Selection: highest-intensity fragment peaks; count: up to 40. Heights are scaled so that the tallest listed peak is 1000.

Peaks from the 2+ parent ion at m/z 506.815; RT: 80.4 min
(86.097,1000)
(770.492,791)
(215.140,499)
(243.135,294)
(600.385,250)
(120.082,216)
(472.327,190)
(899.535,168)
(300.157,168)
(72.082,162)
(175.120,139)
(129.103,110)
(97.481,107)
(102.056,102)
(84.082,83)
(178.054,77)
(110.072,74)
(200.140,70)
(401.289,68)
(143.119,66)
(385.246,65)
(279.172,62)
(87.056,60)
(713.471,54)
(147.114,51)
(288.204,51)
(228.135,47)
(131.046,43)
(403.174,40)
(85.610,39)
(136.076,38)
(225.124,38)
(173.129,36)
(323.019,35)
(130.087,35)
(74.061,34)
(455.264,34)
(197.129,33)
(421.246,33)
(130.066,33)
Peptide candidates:
#1 LEGLQALLR, probability 0.50
#2 IEGLQALLR, probability 0.50
Observed mass: 1011.615 Da
Peaks accounted for, taking the likeliest candidate:
ion	m/z
y(1)	175.12
y(2)	288.20
y(3)	401.29
y(4)	472.33
y(5)	600.39
y(6)	713.47
y(7)	770.49
y(8)	899.54
b(2)	243.14
b(3)	300.16
b(2)-H2O	225.12
a(2)	215.14
Imm-L/I	86.10
Imm-E	102.06

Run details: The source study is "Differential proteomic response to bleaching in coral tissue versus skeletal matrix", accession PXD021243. The sample: organism: Montipora capitata; material: skeletal matrix; treatment: non-bleached. Digestion of the proteins employed trypsin. MS instrument: Q Exactive | fragmentation: HCD.